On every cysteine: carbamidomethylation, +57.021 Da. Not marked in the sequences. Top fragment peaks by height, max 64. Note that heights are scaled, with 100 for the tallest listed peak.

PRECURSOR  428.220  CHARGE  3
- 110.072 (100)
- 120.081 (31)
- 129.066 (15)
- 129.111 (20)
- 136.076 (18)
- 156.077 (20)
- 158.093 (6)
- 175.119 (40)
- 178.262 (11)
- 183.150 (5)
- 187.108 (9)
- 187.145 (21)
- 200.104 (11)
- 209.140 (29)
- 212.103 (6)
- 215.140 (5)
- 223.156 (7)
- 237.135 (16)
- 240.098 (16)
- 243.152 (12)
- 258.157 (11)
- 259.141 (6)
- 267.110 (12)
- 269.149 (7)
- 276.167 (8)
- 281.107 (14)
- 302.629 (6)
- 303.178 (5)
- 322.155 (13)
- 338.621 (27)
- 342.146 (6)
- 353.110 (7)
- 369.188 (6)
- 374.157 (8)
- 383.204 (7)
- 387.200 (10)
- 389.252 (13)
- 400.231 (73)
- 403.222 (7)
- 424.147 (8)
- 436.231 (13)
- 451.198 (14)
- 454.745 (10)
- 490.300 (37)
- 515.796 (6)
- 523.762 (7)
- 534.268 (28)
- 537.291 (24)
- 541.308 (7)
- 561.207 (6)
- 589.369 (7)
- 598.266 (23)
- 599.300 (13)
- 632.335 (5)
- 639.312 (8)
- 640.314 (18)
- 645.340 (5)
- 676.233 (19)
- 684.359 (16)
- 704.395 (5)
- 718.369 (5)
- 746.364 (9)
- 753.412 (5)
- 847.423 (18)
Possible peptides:
  HVAQYFHPQR (99%)
Elemental formula: C59H83N19O14 | Share of listed intensity explained: 47% | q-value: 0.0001 | Protein: Hypothetical conserved protein (RHE_CH02815, Q2K6F3) | Location: 268-277
Ion assignments: 175.119 [y1], 303.178 [y2], 400.231 [y3], 537.291 [y4], 269.149 [y4++], 684.359 [y5], 847.423 [y6], 523.762 [y8++], 237.135 [b2], 436.231 [b4], 599.300 [b5], 746.364 [b6], 158.093 [y1-NH3], 383.204 [y3-NH3], 209.140 [a2], 718.369 [a6], 200.104 [int AQ], 110.072 [Imm-H], 120.081 [Imm-F], 136.076 [Imm-Y]

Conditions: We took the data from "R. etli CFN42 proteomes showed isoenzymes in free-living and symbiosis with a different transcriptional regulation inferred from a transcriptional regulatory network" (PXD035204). Source organism: Rhizobium etli CFN 42. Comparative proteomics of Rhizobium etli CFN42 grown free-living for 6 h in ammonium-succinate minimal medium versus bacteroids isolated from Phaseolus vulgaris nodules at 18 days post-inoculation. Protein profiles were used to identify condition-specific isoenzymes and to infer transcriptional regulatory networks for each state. Conditions of this sample: strain: CFN42; material: free-living cells; setting: free-living culture; time: 6 h growth; medium: minimal medium with ammonium chloride and succinate. Protein digestion was performed with trypsin. The peptide ions were fragmented by HCD; the mass spectrometer was LTQ.